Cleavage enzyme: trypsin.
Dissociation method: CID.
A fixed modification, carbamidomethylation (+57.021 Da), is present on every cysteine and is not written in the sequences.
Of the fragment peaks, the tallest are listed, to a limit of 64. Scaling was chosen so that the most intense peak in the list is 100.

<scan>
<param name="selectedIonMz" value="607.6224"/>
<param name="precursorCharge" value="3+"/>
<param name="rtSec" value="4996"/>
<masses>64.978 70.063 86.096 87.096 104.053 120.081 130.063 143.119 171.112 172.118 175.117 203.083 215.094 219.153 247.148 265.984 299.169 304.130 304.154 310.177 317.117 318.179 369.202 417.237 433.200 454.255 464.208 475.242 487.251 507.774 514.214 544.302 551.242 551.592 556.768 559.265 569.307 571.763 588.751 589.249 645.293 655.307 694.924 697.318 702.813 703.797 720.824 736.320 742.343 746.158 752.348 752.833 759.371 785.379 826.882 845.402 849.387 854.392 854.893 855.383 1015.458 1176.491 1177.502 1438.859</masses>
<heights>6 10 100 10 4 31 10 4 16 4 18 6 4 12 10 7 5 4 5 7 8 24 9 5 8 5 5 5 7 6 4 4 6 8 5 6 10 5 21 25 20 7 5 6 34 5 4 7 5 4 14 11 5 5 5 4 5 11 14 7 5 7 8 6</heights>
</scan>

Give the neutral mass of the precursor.
Neutral mass: 1819.845 Da; formula: (m/z − 1.00728) × 3.

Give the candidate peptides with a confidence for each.
LGFVDLPDDLGM(+15.99)YGHR
How sure: 0.99
Other contenders: none close

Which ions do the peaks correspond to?
175.117: y1
369.202: y3
736.320: y6
849.387: y7
1176.491: y10
588.751: y10²⁺
645.293: y11²⁺
702.813: y12²⁺
752.348: y13²⁺
854.392: y15²⁺
171.112: b2
318.179: b3
1015.458: y9-CH4SO
845.402: y15-H2O²⁺
143.119: a2
70.063: imm. P
86.096: imm. L/I
104.053: imm. M
120.081: imm. F
589.249: y10²⁺ M+1
854.893: y15²⁺ M+1
1177.502: y10 M+1

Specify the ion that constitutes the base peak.
Identity of m/z 86.096: imm. L/I - the immonium ion of leucine or isoleucine.

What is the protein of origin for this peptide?
Ribonuclease J (rnj, I3R851), residues 286 to 301.